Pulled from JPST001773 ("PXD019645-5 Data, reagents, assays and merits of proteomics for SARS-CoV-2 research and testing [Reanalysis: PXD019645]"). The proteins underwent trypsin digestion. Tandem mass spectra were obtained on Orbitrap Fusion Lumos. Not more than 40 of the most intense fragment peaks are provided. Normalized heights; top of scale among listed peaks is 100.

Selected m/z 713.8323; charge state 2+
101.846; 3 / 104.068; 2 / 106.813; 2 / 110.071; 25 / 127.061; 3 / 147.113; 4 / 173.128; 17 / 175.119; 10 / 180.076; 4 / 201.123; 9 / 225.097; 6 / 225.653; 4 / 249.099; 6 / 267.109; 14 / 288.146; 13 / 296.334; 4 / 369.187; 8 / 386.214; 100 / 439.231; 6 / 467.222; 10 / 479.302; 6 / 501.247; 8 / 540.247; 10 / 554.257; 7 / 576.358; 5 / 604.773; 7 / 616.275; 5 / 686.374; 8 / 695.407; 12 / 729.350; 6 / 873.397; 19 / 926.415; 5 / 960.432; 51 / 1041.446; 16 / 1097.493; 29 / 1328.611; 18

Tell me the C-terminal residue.
That is arginine (R).

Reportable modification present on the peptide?
No, none to report.

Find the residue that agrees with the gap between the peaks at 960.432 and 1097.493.
The peaks are 137.061 apart, matching histidine (H) with residue mass 137.059.

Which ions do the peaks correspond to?
175.119 → y1 +R
386.214 → y3 +PN
729.350 → y6 +LDD
873.397 → y8 +GS
960.432 → y9 +S
1097.493 → y10 +H
201.123 → b2 +SL
467.222 → b4 +EH
554.257 → b5 +S
926.415 → b9
1041.446 → b10 +D
369.187 → y3-NH3
540.247 → y10-H2O++
604.773 → y11-H2O++
173.128 → a2
439.231 → a4
225.097 → internal HS
249.099 → internal EH-H2O
267.109 → internal EH
110.071 → immonium H

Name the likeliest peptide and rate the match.
SLEHSGSLDDPNR (prob. 0.99)

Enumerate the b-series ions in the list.
b2, b4, b5, b9 and b10.

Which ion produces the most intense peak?
m/z 386.214 is identified as y3, representing the last 3 residues (PNR), charge 1+.

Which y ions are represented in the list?
y1, y3, y6, y8, y9 and y10.

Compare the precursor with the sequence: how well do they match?
+1.1 ppm, based on a calculated m/z of 713.8315.